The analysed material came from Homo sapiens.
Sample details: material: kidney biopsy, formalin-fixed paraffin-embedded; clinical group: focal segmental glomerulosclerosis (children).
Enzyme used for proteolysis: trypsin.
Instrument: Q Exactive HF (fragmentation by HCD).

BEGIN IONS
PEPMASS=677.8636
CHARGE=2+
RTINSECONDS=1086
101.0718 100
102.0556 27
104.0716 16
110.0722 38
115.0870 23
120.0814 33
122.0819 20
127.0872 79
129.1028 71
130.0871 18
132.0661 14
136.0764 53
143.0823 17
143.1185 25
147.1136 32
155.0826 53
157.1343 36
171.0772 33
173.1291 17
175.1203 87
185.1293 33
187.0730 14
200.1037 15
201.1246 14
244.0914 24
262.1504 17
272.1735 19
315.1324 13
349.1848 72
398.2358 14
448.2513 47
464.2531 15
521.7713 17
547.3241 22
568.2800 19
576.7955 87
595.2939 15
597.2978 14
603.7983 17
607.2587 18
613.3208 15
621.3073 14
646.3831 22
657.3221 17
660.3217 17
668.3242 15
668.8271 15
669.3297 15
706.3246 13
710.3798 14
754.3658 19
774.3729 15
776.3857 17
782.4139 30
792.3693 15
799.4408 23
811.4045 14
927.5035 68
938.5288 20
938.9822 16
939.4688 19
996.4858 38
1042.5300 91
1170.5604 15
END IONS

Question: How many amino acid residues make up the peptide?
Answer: The peptide has 13 residues.

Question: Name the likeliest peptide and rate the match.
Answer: {"LAQDGAH[Oxidation]VVVSSR": 0.90}

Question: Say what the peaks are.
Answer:
m/z 101.07: imm Q
m/z 110.07: imm H
m/z 157.13: a2+
m/z 175.12: y1+
m/z 185.13: b2+
m/z 244.09: int DGA
m/z 262.15: y2+
m/z 315.13: int AQD
m/z 349.18: y3+
m/z 448.25: y4+
m/z 464.25: y9++
m/z 521.77: y10++
m/z 547.32: y5+
m/z 576.80: y11-H2O++
m/z 621.31: y12++
m/z 646.38: y6+
m/z 782.41: y7-NH3+
m/z 799.44: y7+
m/z 927.50: y9+
m/z 1042.53: y10+

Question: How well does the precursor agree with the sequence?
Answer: Using the theoretical m/z of 677.8573, one obtains an error of +9.3 ppm.

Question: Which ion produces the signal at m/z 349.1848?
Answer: Ion y3+ is the peak at m/z 349.1848: the last 3 residues (SSR), charge 1+.